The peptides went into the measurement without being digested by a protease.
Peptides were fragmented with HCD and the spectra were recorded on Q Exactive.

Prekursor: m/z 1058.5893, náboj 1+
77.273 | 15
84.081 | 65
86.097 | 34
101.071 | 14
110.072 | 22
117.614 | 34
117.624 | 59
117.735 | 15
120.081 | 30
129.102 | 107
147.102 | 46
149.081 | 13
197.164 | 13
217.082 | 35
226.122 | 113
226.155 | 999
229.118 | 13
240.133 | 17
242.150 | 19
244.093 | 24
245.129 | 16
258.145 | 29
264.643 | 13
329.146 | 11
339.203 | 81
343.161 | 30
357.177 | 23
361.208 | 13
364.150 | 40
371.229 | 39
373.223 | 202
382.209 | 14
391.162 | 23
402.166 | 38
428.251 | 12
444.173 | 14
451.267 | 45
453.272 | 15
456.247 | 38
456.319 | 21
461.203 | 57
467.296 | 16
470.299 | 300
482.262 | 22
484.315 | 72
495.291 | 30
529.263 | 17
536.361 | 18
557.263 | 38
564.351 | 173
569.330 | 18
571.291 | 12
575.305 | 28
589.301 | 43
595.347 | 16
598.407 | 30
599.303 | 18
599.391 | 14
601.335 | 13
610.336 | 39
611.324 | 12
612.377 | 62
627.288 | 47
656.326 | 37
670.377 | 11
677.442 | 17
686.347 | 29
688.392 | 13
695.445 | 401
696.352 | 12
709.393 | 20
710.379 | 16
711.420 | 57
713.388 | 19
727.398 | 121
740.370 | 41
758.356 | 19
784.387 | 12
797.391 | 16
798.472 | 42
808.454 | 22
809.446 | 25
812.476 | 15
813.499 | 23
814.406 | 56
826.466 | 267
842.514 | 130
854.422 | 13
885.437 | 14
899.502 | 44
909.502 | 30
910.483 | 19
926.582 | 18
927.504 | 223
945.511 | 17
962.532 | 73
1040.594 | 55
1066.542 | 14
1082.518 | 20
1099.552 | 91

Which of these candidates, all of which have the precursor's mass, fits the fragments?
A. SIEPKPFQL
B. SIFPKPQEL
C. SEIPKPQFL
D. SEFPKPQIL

Candidate D.

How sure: 99%
Fragment ions: 84.081 (imm(K-NH3)), 86.097 (imm(L/I)), 101.071 (imm(Q)), 120.081 (imm(F)), 217.082 (b2), 339.203 (internal PQI), 364.150 (b3), 373.223 (internal FPK), 451.267 (internal PKPQ), 453.272 (y4-NH3), 461.203 (b4), 467.296 (internal KPQI), 470.299 (y4), 564.351 (internal PKPQI), 571.291 (b5-H2O), 589.301 (b5), 686.347 (b6), 695.445 (y6), 797.391 (b7-NH3), 814.406 (b7), 842.514 (y7), 899.502 (a8), 910.483 (b8-NH3), 927.504 (b8), 1040.594 (precursor-H2O)